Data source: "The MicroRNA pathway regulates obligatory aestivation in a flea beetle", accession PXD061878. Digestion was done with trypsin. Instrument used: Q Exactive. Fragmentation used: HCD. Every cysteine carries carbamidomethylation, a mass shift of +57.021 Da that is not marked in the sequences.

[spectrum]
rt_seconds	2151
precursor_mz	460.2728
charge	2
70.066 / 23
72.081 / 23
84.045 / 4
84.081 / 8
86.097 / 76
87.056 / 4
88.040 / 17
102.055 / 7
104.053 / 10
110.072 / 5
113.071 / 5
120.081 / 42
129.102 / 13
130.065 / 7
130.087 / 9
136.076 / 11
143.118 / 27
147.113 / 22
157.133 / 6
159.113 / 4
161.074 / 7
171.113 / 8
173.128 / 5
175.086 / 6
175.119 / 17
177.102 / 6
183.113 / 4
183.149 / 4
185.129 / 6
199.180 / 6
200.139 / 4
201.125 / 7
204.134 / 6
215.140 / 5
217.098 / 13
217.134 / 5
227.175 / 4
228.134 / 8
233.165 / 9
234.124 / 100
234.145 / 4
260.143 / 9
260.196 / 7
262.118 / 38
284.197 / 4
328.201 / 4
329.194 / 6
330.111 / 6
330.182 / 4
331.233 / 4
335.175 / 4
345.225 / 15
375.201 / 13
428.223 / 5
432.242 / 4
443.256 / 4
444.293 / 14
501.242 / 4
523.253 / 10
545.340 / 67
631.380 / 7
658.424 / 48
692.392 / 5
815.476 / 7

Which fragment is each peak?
{"72.08": "V immonium", "86.10": "L/I immonium", "87.06": "a1+", "120.08": "F immonium", "143.12": "internal-VA-CO", "171.11": "internal-VA", "173.13": "internal-TV-CO", "175.12": "y1+", "183.11": "internal-TV-H2O", "201.13": "internal-TV", "215.14": "internal-IT", "234.12": "a2+", "262.12": "b2+", "328.20": "y3-NH3+", "345.23": "y3+", "375.20": "b3+", "444.29": "y4+", "545.34": "y5+", "658.42": "y6+"}

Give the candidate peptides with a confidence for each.
- NFITVAVR (98%)

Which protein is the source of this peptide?
Fibronectin type-III domain-containing protein (PSYICH_LOCUS2309, A0A9P0CHU6), residues 107 to 114.

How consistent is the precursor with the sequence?
The error is +2.5 ppm, given a calculated m/z of 460.2716.

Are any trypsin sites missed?
No.